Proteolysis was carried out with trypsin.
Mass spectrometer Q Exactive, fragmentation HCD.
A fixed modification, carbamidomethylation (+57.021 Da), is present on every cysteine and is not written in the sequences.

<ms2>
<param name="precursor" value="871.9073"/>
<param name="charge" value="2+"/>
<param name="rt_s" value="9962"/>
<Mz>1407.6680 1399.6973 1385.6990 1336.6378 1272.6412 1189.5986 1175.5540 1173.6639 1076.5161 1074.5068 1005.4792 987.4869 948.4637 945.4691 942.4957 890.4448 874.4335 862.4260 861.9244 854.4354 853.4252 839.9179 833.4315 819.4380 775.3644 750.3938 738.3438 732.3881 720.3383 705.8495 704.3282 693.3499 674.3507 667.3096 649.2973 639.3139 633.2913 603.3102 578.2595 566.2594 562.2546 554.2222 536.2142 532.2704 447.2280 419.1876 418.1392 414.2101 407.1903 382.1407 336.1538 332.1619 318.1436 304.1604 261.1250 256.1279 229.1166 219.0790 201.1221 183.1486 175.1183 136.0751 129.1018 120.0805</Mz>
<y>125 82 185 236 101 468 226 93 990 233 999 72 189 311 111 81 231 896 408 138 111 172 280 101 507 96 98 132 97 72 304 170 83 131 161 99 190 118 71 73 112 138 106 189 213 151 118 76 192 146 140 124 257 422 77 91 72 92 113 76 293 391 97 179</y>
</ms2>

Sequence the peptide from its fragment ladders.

The precursor ion (m/z 871.9073, charge 2+) has a neutral mass of 1741.800 Da.

In the y series, reading runs from the C-terminus and begins at water plus a proton (19.018):
y1 175.1183: +156.1005 = R
y2 304.1604: +129.0421 = E
y3 419.1876: +115.0272 = D
y4 532.2704: +113.0828 = L/I
y6 732.3881: +200.1177 = a gap consistent with L/I + S, or T + V
y7 833.4315: +101.0434 = T
y8 948.4637: +115.0322 = D
y9 1005.4792: +57.0155 = G
y10 1076.5161: +71.0369 = A
y11 1189.5986: +113.0825 = L/I
y12 1336.6378: +147.0392 = M(+15.99)
y13 1407.6680: +71.0302 = A
Remaining mass between the last y ion and MH+: 335.14 = residues left unassigned

The b ions, taken from the N-terminus, build up from a proton (1.007):
b? 336.1538: +335.1465 = residues left unassigned
b? 407.1903: +71.0365 = A
b? 554.2222: +147.0319 = M(+15.99)
b? 667.3096: +113.0874 = L/I
b? 738.3438: +71.0342 = A

Result: <gap 335.1465>AM[Oxidation]LAGDT<gap 200.1177>LDER, incomplete where a mass is shown. L is written for L/I.

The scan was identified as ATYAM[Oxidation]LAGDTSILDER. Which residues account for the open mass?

Gap 335.1465 -> ATY (335.148)
Gap 200.1177 -> SI (200.116)
The peptide's calculated mass is 1741.819 Da.

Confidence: 0.90
Peak identities: Y immonium 136.0751; y1 175.1183; internal SI 201.1221; internal AM[Oxidation] 219.0790; internal LD 229.1166; internal M[Oxidation]L 261.1250; y2 304.1604; b3-H2O 318.1436; internal AM[Oxidation]L 332.1619; b3 336.1538; internal YAM[Oxidation] 382.1407; b4 407.1903; y3 419.1876; y4 532.2704; b5-H2O 536.2142; b5 554.2222; b6-CH4SO 603.3102; a6 639.3139; b6-H2O 649.2973; b6 667.3096; b7-CH4SO 674.3507; b7-H2O 720.3383; y6 732.3881; b7 738.3438; y7 833.4315; prec-CH4SO^2 839.9179; y8 948.4637; y9 1005.4792; y10 1076.5161; y11 1189.5986; y12-CH4SO 1272.6412; y12 1336.6378; y13 1407.6680